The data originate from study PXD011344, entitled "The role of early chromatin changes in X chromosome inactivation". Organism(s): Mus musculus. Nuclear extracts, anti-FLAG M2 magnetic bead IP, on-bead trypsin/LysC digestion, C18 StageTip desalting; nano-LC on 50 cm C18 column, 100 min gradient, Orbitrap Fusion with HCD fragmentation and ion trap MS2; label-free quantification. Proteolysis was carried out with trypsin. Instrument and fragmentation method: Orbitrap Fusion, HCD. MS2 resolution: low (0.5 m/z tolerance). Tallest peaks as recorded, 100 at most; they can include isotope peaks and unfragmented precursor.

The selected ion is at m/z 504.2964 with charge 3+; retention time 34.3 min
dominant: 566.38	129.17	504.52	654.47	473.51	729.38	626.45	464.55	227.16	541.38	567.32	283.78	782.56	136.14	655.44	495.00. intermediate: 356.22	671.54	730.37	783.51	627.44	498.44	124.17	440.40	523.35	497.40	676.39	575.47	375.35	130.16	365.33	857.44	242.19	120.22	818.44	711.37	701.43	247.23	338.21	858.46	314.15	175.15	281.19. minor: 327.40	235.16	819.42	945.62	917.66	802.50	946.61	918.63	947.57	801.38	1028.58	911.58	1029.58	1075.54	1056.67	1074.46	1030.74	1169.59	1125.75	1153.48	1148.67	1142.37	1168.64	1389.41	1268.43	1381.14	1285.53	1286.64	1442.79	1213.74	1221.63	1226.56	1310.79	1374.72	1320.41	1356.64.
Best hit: ELLLPDTERIRR 70% / other 30%
Measured neutral mass: 1509.867 Da
Peak annotations:
175.15	y1
729.38	y5
365.33	y5++
945.62	y7
473.51	y7++
356.22	b3
235.16	b4++
566.38	b5
283.78	b5++
782.56	b7
314.15	y2-NH3
711.37	y5-H2O
338.21	b3-H2O
498.44	precursor-H2O+++
567.32	b5 isotope
730.37	y5 isotope
783.51	b7 isotope
946.61	y7 isotope